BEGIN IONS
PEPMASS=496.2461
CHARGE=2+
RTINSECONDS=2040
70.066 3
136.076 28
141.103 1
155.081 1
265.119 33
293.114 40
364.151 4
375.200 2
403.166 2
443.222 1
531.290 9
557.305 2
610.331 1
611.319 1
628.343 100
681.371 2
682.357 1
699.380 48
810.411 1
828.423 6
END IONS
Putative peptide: YEAPGVREA (confidence 99%)
Mods: none | Elemental formula: C43H66N12O15 | Monoisotopic mass: 990.4771 Da | Precursor mass error: +0.6 ppm | Bonds covered: 5 of 8 | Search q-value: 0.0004 | From protein: Pre-mRNA-splicing factor SPF27 (BCAS2, O75934) | Position in protein: 23-31 | Taxon: Homo sapiens | Measured neutral mass: 990.478 Da | Residues the ladder does not order: G5-V6, R7-A9
Explained peaks: y3 at 375.200 | y5 at 531.290 | y6 at 628.343 | y7 at 699.380 | y8 at 828.423 | b2 at 293.114 | b3 at 364.151 | y6-H2O at 610.331 | y6-NH3 at 611.319 | y7-H2O at 681.371 | y7-NH3 at 682.357 | y8-H2O at 810.411 | a2 at 265.119 | internal PG at 155.081 | Imm-P at 70.066 | Imm-Y at 136.076

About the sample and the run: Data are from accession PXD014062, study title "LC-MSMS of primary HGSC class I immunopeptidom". Origin (species): Homo sapiens. Survey of the MHC class I immunopeptidome of primary high-grade serous ovarian cancer tumors to find tumor-specific antigens, including those from non-exonic and aberrantly expressed sequences. Each tumor was analysed separately, with some tumors injected twice; there are no treatment or control groups. Experimental condition: material: ovarian tumor tissue; clinical group: high-grade serous ovarian carcinoma; extract: MHC class I immunoprecipitated peptides (W6/32). Prep note: protease digestion skipped. Spectrometer: Q Exactive HF.